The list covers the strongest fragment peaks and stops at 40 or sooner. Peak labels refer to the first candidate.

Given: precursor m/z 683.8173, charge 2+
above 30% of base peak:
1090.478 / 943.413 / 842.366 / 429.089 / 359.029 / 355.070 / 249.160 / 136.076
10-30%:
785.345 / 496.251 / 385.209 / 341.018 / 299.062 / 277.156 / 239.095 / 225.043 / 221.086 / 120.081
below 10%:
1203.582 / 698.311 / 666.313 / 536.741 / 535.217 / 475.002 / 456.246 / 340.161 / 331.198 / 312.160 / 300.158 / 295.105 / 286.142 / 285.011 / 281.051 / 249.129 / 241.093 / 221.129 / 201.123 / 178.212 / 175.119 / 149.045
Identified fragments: {"175.12": "y(1)", "496.25": "y(4)", "698.31": "y(6)", "785.35": "y(7)", "842.37": "y(8)", "943.41": "y(9)", "1090.48": "y(10)", "1203.58": "y(11)", "277.16": "b(2)", "536.74": "y(10)-H2O++", "249.16": "a(2)", "120.08": "imm. F", "136.08": "imm. Y"}
Shortlist: {"YLFTGSSDSYAR": 0.99}
Modifications: none | Formula: C61H87N15O21 | Calculated monoisotopic mass: 1365.6201 Da | Bond coverage: 8 of 11 | Measured neutral mass: 1365.620 Da | Order taken from the database: S7-D8, S9-A11

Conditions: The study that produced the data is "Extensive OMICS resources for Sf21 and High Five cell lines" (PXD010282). The study's record names Spodoptera frugiperda and Trichoplusia ni. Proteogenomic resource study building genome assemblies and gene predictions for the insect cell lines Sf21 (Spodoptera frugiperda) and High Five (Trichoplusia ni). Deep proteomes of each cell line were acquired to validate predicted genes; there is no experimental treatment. Experimental condition: strain: High Five; material: cells; extract: tryptic peptides, high pH reversed-phase prefractionated; method: MaxQuant Andromeda peak list, HCD FTMS. Protease for the digest: trypsin. Fragment m/z values are singly charged equivalents where a charge could be assigned, and as recorded otherwise.